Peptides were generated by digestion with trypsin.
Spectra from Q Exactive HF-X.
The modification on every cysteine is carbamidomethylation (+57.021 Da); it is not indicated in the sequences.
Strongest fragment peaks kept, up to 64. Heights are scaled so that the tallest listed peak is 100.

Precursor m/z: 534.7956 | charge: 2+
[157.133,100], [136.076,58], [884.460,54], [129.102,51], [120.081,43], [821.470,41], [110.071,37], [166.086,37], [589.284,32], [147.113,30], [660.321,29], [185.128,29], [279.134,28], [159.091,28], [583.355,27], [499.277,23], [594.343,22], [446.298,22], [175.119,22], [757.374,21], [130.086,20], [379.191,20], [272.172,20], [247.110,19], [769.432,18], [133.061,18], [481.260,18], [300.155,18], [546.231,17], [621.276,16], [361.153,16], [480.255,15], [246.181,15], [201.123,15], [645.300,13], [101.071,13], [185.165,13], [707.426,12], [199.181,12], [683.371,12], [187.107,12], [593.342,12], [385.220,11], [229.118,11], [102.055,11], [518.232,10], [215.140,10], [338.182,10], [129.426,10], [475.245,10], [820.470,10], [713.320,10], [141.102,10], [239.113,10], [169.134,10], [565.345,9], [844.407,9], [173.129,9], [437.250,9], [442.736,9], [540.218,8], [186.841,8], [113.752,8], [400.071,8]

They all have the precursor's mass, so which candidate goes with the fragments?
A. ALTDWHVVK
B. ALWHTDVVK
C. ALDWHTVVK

Option: C; peptide: ALDWHTVVK.

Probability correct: 99%
Identified fragments:
imm(H): 110.071
y1-H2O: 129.102
y1-NH3: 130.086
y1: 147.113
a2: 157.133
imm(W): 159.091
b2: 185.128
y4-NH3++: 215.140
y2: 246.181
b3: 300.155
y6++: 385.220
int(HTVV): 437.250
y7++: 442.736
y4: 446.298
y8++: 499.277
int(DWHT): 540.218
y5-H2O: 565.345
y5: 583.355
y6: 769.432
y7: 884.460
Probable second peptide in the scan: VM[Oxidation]NLIAAYR, charge 2, m/z 533.79; its peaks: y1 175.119, b2 247.110, y2 338.182, b3 361.153, y4 480.255, y5 593.342, y7 820.470